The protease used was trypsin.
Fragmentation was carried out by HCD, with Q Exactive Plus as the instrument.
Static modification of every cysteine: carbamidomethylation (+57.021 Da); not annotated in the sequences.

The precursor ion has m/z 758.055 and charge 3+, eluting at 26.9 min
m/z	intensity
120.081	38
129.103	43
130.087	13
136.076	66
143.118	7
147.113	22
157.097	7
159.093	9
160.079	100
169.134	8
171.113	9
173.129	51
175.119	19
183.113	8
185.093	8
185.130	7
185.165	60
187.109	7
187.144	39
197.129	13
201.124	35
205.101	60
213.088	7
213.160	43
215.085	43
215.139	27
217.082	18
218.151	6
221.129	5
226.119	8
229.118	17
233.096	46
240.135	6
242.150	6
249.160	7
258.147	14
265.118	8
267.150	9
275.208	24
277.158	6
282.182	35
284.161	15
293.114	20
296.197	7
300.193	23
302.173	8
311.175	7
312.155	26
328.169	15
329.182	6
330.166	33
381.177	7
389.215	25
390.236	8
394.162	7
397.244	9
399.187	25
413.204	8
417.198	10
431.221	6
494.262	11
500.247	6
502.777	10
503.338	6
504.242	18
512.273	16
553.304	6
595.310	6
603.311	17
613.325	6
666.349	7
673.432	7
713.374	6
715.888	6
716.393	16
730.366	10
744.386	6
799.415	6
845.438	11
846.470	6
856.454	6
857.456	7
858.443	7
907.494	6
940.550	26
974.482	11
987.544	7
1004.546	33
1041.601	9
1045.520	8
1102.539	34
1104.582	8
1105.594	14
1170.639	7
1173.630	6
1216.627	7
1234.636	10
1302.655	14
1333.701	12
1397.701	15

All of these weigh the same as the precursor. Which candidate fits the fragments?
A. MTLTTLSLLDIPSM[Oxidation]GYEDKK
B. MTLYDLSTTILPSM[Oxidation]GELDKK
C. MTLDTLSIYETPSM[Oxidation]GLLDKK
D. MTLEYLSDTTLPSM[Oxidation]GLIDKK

Choice C, MTLDTLSIYETPSM[Oxidation]GLLDKK. Matched ions (b and y): 4 for A, 4 for B, 13 for C and 8 for D.

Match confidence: 99%
Labelled peaks: [(129.103, "y1-H2O"), (130.087, "y1-NH3"), (136.076, "immonium Y"), (147.113, "y1"), (187.109, "y3-NH3^2+"), (205.101, "a2"), (215.085, "b2-H2O"), (233.096, "b2"), (275.208, "y2"), (284.161, "TLS-H2O internal"), (300.193, "y5-NH3^2+"), (302.173, "TLS internal"), (312.155, "TLD-H2O internal"), (328.169, "b3-H2O"), (330.166, "TLD internal"), (390.236, "y3"), (394.162, "YET internal"), (417.198, "DTLS internal"), (494.262, "y9-NH3^2+"), (502.777, "y9^2+"), (553.304, "y10^2+"), (673.432, "y6"), (799.415, "y14^2+"), (907.494, "y8"), (940.550, "y9-CH4SO"), (1004.546, "y9"), (1041.601, "y10-CH4SO"), (1105.594, "y10"), (1170.639, "y11-CH4SO"), (1216.627, "y11-H2O"), (1234.636, "y11"), (1333.701, "y12-CH4SO"), (1397.701, "y12")]
Probable co-eluting peptide: LVSIGAEEIVDGNAK (2+, m/z 757.90): b2 213.160, y2 218.151, y4 389.215, y5 504.242, y6 603.311, y7 716.393, y8 845.438, y9 974.482, y10 1045.520, y11 1102.539, y13 1302.655